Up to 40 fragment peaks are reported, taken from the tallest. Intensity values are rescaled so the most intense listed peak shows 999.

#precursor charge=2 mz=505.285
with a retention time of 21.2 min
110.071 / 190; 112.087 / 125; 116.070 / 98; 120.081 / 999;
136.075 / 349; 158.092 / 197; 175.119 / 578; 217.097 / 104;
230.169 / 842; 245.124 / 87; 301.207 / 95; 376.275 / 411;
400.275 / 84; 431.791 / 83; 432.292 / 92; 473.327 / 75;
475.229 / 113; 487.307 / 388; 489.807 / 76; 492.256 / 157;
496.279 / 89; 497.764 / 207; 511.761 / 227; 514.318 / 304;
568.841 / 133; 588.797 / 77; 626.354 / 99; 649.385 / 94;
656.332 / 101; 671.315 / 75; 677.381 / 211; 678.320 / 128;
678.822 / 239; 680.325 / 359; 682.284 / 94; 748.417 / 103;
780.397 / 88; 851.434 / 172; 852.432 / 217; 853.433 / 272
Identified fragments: Imm-R-17 at 112.087; Imm-Y at 136.075; y1-17 at 158.092; y1 at 175.119; cleaved tag at 230.169; y2-17 at 245.124; b1 at 301.207; b2 at 400.275; parent-18^2 at 496.279; b3 at 514.318; a4 at 649.385; b4 at 677.381; b5 at 748.417
Best match: [+229.1629]-AVNYASR - very high
Modified residues: a TMT 6/10/11-plex tag on the N-terminus
Calculated mass: 1008.5555 Da
Intensity explained: 37%
Bond coverage: 6 of 6
From protein: Inter alpha-trypsin inhibitor, heavy chain 4 (Itih4, A6X935)
Position in protein: 337-343
Protein's organism: Mus musculus
Observed mass: 1008.555 Da
Order not fixed by the main ion series: none

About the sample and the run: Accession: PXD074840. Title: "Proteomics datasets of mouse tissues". Species: Mus musculus. Sample details: strain: C57BL/6N; sex: male and female mixed in TMT set. Peptides were produced with trypsin as the protease. Instrument and fragmentation method: Orbitrap Exploris 240, HCD.